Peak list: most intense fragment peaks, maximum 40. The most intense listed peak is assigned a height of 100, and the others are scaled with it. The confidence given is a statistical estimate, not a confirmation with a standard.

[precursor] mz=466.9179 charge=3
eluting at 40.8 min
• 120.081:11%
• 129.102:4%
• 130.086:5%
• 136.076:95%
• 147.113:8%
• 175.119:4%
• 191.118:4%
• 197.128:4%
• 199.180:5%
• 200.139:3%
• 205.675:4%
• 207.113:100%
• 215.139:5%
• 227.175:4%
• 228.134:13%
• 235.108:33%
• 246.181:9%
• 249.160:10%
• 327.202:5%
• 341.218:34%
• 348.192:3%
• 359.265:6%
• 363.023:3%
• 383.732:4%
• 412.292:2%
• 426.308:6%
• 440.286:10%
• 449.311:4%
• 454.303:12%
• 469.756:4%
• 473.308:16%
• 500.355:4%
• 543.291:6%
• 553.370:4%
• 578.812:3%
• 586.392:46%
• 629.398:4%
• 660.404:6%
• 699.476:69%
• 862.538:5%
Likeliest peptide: ELAFGDHELVIR
Confidence in the match: probable
Taxon: Homo sapiens
Observed mass: 1397.732 Da
Residues whose order the peaks leave open: E1-L2, G5-D6, L9-I11
Labelled peaks: {"immonium F": 120.081, "y1": 175.119, "a2": 215.139, "y6 2+": 383.732, "y8 2+": 469.756, "y4": 500.355, "y9 2+": 543.291, "y10 2+": 578.812, "y5": 629.398}
Another precursor seems to contribute: AYILNLVK (2+), giving y1 147.113, b2 235.108, y2 246.181, b3 348.192, y3 359.265, y4 473.308, y5 586.392, y6 699.476, y7 862.538

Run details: The material is from Homo sapiens. Sample conditions: material: oocyte (single cell); time: metaphase II; treatment: in vivo maturation. Enzyme: trypsin. Instrument: Q Exactive HF (fragmentation by HCD).